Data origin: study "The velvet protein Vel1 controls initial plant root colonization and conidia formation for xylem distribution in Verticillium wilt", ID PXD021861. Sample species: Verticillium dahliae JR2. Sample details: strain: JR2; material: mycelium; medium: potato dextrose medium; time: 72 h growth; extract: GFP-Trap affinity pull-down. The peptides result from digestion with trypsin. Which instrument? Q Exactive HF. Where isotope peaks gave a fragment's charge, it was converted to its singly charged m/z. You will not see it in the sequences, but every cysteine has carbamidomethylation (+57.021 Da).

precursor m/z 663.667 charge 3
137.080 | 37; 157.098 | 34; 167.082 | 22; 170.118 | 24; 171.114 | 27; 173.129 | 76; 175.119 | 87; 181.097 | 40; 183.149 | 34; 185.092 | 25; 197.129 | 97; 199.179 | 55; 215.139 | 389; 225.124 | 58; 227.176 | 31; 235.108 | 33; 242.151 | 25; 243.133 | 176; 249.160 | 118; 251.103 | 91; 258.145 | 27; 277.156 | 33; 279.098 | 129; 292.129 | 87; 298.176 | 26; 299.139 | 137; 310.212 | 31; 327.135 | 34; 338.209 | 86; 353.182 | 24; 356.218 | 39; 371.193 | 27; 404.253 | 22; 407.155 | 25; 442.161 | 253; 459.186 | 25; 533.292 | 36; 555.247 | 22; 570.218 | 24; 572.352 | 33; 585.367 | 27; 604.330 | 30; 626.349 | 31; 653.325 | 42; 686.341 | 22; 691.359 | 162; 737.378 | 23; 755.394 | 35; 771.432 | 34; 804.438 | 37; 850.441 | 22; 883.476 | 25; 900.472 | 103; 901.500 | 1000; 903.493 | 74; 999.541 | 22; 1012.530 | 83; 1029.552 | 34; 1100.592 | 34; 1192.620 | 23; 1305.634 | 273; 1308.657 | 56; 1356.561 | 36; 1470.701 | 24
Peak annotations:
y_3	404.25
y_4	533.29
y_5	604.33
y_6	691.36
y_7	804.44
y_8	901.50
y_9	1029.55
y_10	1192.62
y_12	1470.70
b_2	243.13
b_3	356.22
y_2-H2O	258.15
y_8-H2O	883.48
y_9-NH3	1012.53
b_2-H2O	225.12
b_3-H2O	338.21
a_2	215.14
LL-CO internal	199.18
LL internal	227.18
LY-CO internal	249.16
YD-CO internal	251.10
LY internal	277.16
YD internal	279.10
YQ internal	292.13
PLS internal	298.18
YY-CO internal	299.14
YY internal	327.14
DYQ internal	407.16
YYD internal	442.16
LYYD internal	555.25
YDYQ internal	570.22
PLSAEK internal	626.35
Potential peptides: {"ELLYYDYQPLSAEKEK": "very strong"}
PTMs: none | Molecular formula: C92H137N19O30 | Explained intensity: 69% | Bonds covered: 11 of 15 | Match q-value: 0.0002